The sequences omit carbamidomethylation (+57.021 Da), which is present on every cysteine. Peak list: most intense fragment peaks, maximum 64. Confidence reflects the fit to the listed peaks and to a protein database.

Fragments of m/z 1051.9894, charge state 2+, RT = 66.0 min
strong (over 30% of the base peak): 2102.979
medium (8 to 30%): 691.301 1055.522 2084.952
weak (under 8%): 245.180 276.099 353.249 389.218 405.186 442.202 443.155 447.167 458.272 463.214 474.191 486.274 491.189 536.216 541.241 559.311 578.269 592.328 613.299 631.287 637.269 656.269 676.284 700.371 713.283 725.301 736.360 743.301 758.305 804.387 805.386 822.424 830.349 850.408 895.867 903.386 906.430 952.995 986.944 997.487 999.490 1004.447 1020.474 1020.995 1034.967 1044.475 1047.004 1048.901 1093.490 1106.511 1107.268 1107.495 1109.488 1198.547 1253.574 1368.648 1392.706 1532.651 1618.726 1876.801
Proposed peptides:
#1 LLAMGSYNFSNTINNNDSK (prob. 0.90)
Modifications: none
Formula: C89H139N25O32S
Theoretical neutral mass: 2101.9739 Da
Error: -4.6 ppm
Backbone bonds with an ion: 10 of 18
Protein match: Outer membrane receptor proteins, mostly Fe transport (SAMN05444388_113112, A0A1M5UEQ7)
Precursor neutral mass: 2101.964 Da
Order not fixed by the main ion series: M4-G5, S6-Y7, S10-N11, N16-K19
Matched peaks: 463.21 [y4]; 486.27 [b5]; 691.30 [y6]; 736.36 [b7]; 804.39 [y7]; 850.41 [b8]; 903.39 [y16²⁺]; 986.94 [y18-NH3²⁺]; 997.49 [b9]; 1106.51 [y10]; 1198.55 [b11]; 1253.57 [y11]; 1876.80 [y17]; 2102.98 [prec]

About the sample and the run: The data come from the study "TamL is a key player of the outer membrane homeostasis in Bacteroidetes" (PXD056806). Species sampled: Flavobacterium johnsoniae. Sample details: medium: CYE medium. Proteolytic enzyme: trypsin. Acquired on timsTOF Pro.